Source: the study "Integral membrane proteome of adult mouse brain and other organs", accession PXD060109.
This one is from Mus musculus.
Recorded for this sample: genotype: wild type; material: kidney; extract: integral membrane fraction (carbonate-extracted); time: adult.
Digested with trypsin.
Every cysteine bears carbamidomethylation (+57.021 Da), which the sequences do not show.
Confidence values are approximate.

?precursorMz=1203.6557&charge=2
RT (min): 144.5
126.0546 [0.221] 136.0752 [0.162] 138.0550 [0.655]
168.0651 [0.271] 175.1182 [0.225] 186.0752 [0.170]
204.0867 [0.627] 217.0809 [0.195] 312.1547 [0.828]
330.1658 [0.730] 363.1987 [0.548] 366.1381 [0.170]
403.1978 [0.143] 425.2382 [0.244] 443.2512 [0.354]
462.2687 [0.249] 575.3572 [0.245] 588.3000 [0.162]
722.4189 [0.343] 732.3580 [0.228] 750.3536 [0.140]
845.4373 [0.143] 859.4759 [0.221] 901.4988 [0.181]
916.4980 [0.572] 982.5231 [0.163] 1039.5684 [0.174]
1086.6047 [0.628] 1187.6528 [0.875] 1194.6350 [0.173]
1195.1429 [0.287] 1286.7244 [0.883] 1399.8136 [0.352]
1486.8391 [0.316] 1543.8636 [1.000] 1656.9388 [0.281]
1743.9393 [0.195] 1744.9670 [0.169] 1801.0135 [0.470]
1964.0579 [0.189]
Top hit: ESILYGSLGSIVTGLGHFLVTSR (confident, 99%)
Chemical formula: C109H176N28O33
Calculated mass: 2405.2955 Da
Intensity explained: 79%
Cleavages seen: 18 of 22
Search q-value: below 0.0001
Organism: Mus musculus
Stretches of unproven order: E1-S2, G6-S7, G14-L15, T21-S22
Peaks accounted for:
m/z 136.0752: Imm-Y
m/z 175.1182: y1
m/z 217.0809: b2
m/z 312.1547: b3-H2O
m/z 330.1658: b3
m/z 363.1987: y3
m/z 425.2382: b4-H2O
m/z 443.2512: b4
m/z 462.2687: y4
m/z 575.3572: y5
m/z 588.3000: b5-H2O
m/z 722.4189: y6
m/z 732.3580: b7-H2O
m/z 750.3536: b7
m/z 845.4373: b8-H2O
m/z 859.4759: y7
m/z 916.4980: y8
m/z 982.5231: y19++
m/z 1086.6047: y10
m/z 1187.6528: y11
m/z 1194.6350: parent-H2O++
m/z 1195.1429: parent-NH3++
m/z 1286.7244: y12
m/z 1399.8136: y13
m/z 1486.8391: y14
m/z 1543.8636: y15
m/z 1656.9388: y16
m/z 1801.0135: y18
m/z 1964.0579: y19